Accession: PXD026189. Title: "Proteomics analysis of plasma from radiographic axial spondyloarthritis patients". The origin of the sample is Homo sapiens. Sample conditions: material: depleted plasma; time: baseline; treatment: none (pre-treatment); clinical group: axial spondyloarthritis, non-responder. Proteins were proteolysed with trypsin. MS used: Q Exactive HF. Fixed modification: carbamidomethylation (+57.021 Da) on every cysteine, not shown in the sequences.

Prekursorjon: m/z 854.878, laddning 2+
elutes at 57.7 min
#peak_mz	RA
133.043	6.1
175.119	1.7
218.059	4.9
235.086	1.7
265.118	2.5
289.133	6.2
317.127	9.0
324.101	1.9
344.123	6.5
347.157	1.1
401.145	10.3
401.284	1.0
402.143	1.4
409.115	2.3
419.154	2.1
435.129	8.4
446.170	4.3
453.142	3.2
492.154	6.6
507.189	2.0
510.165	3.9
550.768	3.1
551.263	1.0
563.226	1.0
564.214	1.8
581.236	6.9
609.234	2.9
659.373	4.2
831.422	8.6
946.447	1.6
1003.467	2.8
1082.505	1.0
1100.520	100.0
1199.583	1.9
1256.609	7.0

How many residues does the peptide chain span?
The peptide is 15 residues long.

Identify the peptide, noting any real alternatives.
EYCGVPGDGDEELLR (99%)

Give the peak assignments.
- Imm-C(cam), 133.043
- y_1, 175.119
- int. CG, 218.059
- a_2, 265.118
- int. CGV, 317.127
- int. YC, 324.101
- y_3, 401.284
- b_3-H2O, 435.129
- b_3, 453.142
- b_4-H2O, 492.154
- b_4, 510.165
- y_10++, 550.768
- a_5, 581.236
- b_5, 609.234
- y_5, 659.373
- y_7, 831.422
- y_8, 946.447
- y_9, 1003.467
- y_10-H2O, 1082.505
- y_10, 1100.520
- y_11, 1199.583
- y_12, 1256.609

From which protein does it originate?
Protein AMBP (AMBP, P02760), residues 335 to 349.

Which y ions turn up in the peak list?
y1, y3, y5, y7, y8, y9, y10, y11 and y12.

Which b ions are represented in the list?
b3, b4 and b5.

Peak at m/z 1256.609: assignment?
m/z 1256.609 is identified as y_12, representing the last 12 residues (GVPGDGDEELLR), charge 1+.